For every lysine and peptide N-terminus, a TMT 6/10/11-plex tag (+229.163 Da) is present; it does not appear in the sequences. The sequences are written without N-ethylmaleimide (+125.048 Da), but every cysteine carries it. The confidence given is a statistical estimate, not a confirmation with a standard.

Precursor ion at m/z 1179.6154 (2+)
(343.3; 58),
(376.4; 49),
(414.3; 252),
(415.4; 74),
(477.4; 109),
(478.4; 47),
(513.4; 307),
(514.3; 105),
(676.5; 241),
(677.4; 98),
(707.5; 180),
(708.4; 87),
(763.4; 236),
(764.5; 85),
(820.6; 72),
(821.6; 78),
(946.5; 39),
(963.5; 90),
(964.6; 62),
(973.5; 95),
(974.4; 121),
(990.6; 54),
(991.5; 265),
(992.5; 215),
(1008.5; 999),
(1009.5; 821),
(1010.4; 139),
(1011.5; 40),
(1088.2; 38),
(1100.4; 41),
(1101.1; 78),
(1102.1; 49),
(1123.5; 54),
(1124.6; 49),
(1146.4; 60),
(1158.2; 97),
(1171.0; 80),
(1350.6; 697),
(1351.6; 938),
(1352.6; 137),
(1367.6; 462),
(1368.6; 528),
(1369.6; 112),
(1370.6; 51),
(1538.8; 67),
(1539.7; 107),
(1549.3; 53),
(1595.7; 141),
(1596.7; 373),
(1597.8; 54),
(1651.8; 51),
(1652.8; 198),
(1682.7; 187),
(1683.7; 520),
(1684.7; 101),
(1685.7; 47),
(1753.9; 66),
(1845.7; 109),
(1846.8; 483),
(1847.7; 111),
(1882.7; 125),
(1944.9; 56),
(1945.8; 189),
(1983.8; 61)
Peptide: IAVYSCPFDGMITETK, 0.99
Calculated monoisotopic mass: 2357.2053 Da; Precursor error: +4.6 ppm; Backbone bonds with an ion: 12 of 15; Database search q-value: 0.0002; Precursor neutral mass: 2357.216 Da
Marked peaks:
* 343.3 = b1
* 376.4 = y1
* 414.3 = b2
* 415.4 = b2+i
* 477.4 = y2
* 478.4 = y2+i
* 513.4 = b3
* 514.3 = b3+i
* 676.5 = b4
* 677.4 = b4+i
* 707.5 = y4
* 708.4 = y4+i
* 763.4 = b5
* 764.5 = b5+i
* 820.6 = y5
* 963.5 = a6
* 973.5 = b6-H2O
* 990.6 = y7-H2O
* 991.5 = b6
* 1008.5 = y7
* 1123.5 = y8
* 1124.6 = y8+i
* 1350.6 = b9
* 1367.6 = y10
* 1538.8 = b11
* 1595.7 = y11
* 1651.8 = b12
* 1682.7 = y12
* 1845.7 = y13
* 1944.9 = y14

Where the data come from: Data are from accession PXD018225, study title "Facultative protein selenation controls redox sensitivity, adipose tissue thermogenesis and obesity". The sample material stems from Mus musculus. Proteins were digested with trypsin. MS/MS on LTQ Orbitrap Velos, fragmentation by CID. Fragments were measured at unit resolution, so match them within 0.5 m/z.